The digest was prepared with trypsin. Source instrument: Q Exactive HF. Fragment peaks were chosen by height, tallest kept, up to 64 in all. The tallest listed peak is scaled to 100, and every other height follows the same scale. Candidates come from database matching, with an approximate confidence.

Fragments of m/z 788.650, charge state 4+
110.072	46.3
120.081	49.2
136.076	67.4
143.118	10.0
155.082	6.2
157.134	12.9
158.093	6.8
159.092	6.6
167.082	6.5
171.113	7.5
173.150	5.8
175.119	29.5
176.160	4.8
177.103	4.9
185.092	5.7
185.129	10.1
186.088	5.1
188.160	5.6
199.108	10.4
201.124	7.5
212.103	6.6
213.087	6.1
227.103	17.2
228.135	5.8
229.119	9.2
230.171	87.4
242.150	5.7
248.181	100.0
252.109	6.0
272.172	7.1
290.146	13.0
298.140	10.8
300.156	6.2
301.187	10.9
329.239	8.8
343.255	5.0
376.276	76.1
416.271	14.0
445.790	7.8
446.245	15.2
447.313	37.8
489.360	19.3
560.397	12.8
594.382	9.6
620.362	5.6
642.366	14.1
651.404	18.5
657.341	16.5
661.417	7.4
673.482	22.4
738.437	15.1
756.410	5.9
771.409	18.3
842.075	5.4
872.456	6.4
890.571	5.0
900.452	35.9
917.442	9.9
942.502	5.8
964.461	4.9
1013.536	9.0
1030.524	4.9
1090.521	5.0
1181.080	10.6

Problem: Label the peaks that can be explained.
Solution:
y1 +K[TMT6plex]	376.276
y2 +A	447.313
y3 +F	594.382
y4 +G	651.404
y5 +S	738.437
b1 +[TMT6plex]-V	329.239
b2 +S	416.271
b4 +PE	642.366
b5 +E	771.409
b6 +E	900.452
b7 +L	1013.536
b18++	1090.521
a6	872.456
int. GL-CO	143.118
int. QG-CO	158.093
int. SP-H2O	167.082
int. GL	171.113
int. SP	185.092
int. QG	186.088
int. PE-CO	199.108
int. LD-CO	201.124
int. PE	227.103
int. LD	229.119
int. LQ	242.150
int. IGE	300.156
imm(H)	110.072
imm(F)	120.081
imm(Y)	136.076
cleaved tag	230.171

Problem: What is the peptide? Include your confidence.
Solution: [TMT6plex]-VSPEEELQGLDIGEHGMEAYSGFAK[TMT6plex]
Est. probability: 99%
Not ruled out: none close

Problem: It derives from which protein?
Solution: Ammonium transporter (Synpcc7942_0442, Q31R45), residues 462 to 486 (not unique: other genes encoding it, 1).

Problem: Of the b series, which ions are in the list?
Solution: b1, b2, b4, b5, b6, b7 and b18.